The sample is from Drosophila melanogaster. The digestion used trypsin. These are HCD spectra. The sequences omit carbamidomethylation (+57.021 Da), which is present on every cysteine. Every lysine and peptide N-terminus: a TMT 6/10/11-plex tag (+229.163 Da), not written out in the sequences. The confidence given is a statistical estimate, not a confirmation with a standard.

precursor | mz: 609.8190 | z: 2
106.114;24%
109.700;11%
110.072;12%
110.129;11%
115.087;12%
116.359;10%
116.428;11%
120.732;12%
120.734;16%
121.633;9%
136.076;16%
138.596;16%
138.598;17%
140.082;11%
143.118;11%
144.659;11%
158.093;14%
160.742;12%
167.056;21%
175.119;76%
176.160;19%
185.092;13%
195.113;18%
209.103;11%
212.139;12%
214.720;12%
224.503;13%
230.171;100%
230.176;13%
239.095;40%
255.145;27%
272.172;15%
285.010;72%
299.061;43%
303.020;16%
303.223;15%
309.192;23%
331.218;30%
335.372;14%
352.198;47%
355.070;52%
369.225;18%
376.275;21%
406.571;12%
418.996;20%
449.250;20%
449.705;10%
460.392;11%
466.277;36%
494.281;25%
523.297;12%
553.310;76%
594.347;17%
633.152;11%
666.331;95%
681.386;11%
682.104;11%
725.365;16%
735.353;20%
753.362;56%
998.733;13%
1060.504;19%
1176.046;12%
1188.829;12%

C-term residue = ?
Arginine, symbol R.

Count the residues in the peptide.
Residue count: 9.

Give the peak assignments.
175.119 y1 +R, 272.172 y2 +P, 369.225 y3 +P, 466.277 y4 +P, 553.310 y5 +S, 725.365 y7 +GD, 331.218 b1 +T, 494.281 b2 +Y, 666.331 b4 +GD, 753.362 b5 +S, 158.093 y1-NH3, 255.145 y2-NH3, 352.198 y3-NH3, 449.250 y4-NH3, 735.353 b5-H2O, 303.223 a1, 185.092 int(SP), 195.113 int(PP), 136.076 immonium Y, 230.171 tag ion

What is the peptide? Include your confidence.
TYGDSPPPR (0.99)

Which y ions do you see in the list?
y1, y2, y3, y4, y5 and y7.

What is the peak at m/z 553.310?
m/z 553.310 is due to y5, that is, the last 5 residues (SPPPR), charge 1+.

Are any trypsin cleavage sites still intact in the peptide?
Missed sites: 0.